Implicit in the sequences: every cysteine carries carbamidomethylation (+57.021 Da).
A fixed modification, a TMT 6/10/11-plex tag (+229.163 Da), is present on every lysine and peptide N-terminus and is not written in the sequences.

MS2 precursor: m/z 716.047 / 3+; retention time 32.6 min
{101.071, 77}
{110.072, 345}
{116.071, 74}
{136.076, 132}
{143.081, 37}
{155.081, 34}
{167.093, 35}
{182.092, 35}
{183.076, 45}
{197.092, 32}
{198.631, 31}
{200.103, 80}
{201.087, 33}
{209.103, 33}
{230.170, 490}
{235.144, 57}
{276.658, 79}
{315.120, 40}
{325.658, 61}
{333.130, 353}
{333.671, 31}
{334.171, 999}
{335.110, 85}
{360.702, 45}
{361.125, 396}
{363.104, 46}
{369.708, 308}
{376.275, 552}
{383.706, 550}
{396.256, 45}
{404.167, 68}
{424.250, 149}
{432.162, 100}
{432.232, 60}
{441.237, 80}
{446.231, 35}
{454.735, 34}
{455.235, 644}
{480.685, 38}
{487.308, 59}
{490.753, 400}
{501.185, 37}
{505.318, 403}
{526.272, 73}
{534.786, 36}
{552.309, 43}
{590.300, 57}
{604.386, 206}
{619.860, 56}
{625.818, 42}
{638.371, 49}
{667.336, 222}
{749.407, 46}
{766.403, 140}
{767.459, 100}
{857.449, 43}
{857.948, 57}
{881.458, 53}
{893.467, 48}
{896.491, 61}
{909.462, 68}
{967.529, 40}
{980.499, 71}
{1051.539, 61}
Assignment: GHQDVE(me)AAQAEYVEK
How sure: 0.90
Molecular formula: C88[13C]8H150N22[15N]2O31
Monoisotopic mass: 2145.1108 Da
Cleavages seen: 12 of 14
Fragment assignments: 376.275 y1; 505.318 y2; 604.386 y3; 896.491 y5; 967.529 y6; 424.250 b2; 552.309 b3; 276.658 b3(2+); 667.336 b4; 334.171 b4(2+); 766.403 b5; 383.706 b5(2+); 909.462 b6; 455.235 b6(2+); 980.499 b7; 490.753 b7(2+); 1051.539 b8; 526.272 b8(2+); 590.300 b9(2+); 625.818 b10(2+); 487.308 y2-H2O; 325.658 b4-NH3(2+); 446.231 b6-H2O(2+); 396.256 a2; 143.081 int. AA; 183.076 int. AE-H2O; 200.103 int. AQ; 201.087 int. AE; 101.071 Imm-Q; 110.072 Imm-H; 136.076 Imm-Y; 230.170 intact tag

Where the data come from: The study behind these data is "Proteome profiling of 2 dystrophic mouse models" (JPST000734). Biological source: Mus musculus. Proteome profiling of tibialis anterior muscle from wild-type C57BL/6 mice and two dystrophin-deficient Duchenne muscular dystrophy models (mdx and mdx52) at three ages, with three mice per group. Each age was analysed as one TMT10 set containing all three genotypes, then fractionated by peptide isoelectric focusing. Experimental condition: strain: C57BL/6 background; material: tibialis anterior muscle; health: mixed: healthy and Duchenne muscular dystrophy models; multiplexed genotypes: wild type, mdx, mdx52 (3 mice each); fraction: IEF fraction 63. Proteolytic enzyme: trypsin. MS/MS on Q Exactive, fragmentation by HCD.